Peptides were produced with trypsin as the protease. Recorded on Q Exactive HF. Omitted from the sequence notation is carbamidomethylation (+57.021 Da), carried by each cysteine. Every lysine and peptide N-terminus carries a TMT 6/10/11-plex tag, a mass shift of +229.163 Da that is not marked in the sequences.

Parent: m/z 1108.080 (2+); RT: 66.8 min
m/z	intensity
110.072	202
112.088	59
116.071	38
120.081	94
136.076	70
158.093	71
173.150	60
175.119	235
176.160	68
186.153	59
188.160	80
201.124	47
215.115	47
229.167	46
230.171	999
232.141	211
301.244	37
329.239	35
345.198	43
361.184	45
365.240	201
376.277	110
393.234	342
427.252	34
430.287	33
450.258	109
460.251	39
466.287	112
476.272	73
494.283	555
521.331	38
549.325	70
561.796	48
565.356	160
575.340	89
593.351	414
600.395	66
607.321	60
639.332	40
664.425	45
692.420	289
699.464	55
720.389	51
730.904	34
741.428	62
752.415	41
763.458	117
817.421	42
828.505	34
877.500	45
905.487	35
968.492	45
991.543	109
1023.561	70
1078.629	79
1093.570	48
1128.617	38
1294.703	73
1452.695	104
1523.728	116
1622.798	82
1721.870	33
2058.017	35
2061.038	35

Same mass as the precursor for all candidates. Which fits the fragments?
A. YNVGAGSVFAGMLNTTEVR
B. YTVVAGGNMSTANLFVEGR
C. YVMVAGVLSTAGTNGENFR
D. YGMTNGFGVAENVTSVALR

It's B: YTVVAGGNMSTANLFVEGR. Tally of matched b and y ions: 2 for A, 18 for B, 2 for C and 3 for D.

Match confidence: very high, 99%
Peak assignments: 230.171 = intact tag; 494.283 = b2; 593.351 = b3; 393.234 = b1; 692.420 = b4; 175.119 = y1; 232.141 = y2; 365.240 = a1; 565.356 = a3; 763.458 = b5; 1523.728 = y15; 466.287 = a2; 991.543 = b8; 1452.695 = y14; 120.081 = imm. F; 575.340 = b3-18; 1622.798 = y16; 476.272 = b2-18; 158.093 = y1-17; 136.076 = imm. Y; 607.321 = y5; 112.088 = imm. R-17; 1093.570 = y10; 201.124 = internal TV; 215.115 = y2-17; 361.184 = y3; 877.500 = b7; 664.425 = a4; 817.421 = y7-17; 460.251 = y4; 905.487 = y8; 1721.870 = y17